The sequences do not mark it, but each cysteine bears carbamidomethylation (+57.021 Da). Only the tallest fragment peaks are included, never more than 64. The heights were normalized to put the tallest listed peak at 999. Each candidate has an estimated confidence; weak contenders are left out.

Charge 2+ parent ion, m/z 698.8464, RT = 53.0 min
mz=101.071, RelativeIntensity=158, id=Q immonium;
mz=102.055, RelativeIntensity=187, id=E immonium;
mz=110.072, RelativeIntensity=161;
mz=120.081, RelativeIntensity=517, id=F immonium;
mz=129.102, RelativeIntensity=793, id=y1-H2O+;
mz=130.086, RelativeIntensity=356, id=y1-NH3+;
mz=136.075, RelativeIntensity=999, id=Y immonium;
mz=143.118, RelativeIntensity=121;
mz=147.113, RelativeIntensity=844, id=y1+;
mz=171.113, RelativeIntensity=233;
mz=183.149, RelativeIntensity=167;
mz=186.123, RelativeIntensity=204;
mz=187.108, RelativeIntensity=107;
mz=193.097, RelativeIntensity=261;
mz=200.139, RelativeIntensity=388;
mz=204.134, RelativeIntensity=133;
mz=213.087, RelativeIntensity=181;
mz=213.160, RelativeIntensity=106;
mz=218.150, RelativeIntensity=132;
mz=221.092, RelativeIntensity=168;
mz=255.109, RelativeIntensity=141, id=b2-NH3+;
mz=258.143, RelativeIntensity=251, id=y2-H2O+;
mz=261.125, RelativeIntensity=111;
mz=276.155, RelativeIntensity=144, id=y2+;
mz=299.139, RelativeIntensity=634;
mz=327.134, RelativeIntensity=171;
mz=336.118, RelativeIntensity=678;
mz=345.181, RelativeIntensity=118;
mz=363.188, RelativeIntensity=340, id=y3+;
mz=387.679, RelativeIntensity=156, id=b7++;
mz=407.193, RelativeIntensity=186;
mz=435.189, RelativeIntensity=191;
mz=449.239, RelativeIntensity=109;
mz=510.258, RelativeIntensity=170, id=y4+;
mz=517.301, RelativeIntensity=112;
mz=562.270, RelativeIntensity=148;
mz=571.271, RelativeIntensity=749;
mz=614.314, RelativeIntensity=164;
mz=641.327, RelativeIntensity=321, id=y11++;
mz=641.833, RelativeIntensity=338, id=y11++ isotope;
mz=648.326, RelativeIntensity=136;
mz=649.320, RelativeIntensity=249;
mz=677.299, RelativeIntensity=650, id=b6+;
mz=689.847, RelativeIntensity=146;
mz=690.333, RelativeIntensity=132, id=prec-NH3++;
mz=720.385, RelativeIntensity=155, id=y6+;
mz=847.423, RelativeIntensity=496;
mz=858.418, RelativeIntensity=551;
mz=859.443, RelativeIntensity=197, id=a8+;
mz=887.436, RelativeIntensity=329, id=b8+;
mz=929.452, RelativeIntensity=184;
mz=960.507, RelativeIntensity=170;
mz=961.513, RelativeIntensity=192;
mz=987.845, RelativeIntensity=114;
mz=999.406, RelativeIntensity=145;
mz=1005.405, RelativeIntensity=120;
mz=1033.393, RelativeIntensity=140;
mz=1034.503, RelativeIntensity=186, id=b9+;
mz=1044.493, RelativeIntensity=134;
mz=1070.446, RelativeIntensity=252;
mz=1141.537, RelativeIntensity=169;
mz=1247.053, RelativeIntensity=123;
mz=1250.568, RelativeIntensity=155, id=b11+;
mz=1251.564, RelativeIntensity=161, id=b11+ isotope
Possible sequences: {"DRYGGQPLFSEK": "near certain, 99%"}
PTMs: none; Cleavages seen: 7 of 11; Protein match: Heterogeneous nuclear ribonucleoprotein U-like protein 2 (Hnrnpul2, Q00PI9); Organism: Mus musculus; Measured neutral mass: 1395.678 Da
Another precursor seems to contribute: GYDVIAQAQSGTGK [z=2] - y2+ 204.134, b2+ 221.092, b3+ 336.118, b4+ 435.189, y7+ 648.326, y9+ 847.423, y10+ 960.507

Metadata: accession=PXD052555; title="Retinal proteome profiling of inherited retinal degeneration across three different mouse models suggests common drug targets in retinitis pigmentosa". This sample is of Mus musculus origin. The sample: material: retina; genotype: Pde6b rd10 homozygous; health: retinitis pigmentosa model; time: postnatal day 38; setting: dark rearing to postnatal day 28, then cyclic light rearing for 9 days; sex: male. The digestion used trypsin. Fragmentation by HCD; spectra measured on Q Exactive.